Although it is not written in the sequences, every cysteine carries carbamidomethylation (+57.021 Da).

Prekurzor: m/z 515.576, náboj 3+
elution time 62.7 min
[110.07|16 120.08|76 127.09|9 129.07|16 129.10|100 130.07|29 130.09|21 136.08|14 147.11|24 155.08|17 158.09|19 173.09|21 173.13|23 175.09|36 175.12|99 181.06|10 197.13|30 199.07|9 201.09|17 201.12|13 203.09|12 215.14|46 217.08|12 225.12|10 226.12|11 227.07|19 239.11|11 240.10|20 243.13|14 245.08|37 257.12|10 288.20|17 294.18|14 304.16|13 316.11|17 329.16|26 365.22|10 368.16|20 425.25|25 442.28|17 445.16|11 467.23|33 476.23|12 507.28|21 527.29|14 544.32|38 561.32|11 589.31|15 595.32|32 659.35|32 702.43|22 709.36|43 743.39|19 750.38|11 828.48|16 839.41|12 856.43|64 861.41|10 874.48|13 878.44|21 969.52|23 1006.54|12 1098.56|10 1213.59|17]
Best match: MAEDELFNKYER
Probability: 0.99
Mods: none; Bonds covered: 10 of 11; Protein match: Nuclear pore complex protein Nup107 (Nup107, Q8BH74); Location: 415-426; Taxon: Mus musculus; Measured neutral mass: 1543.706 Da; Order taken from the database: M1-A2
Fragment ions: Imm-F 120.08; Imm-Y 136.08; y1-NH3 158.09; a2 175.09; y1 175.12; b2 203.09; y2 304.16; int(AED) 316.11; int(AEDE) 445.16; y3 467.23; y4 595.32; y5 709.36; y6-NH3 839.41; y6 856.43; y7 969.52; y8 1098.56; y9 1213.59
Likely also present: RGDFIPGLR, charge 2, m/z 515.80; its peaks: y2 288.20; b3 329.16; y4 442.28; b4 476.23; b5 589.31; y6 702.43; b7 743.39; y8 874.48

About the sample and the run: Origin (species): Mus musculus. The sample: strain: C57BL/6J; material: isolated lung alveolar type 2 cells; genotype: Sftpc I73T knock-in with Emc3 deletion in AT2 cells (I73T/CreERT;Emc3 flox/flox). Cleaved with trypsin. Fragmentation by HCD; spectra measured on Q Exactive HF.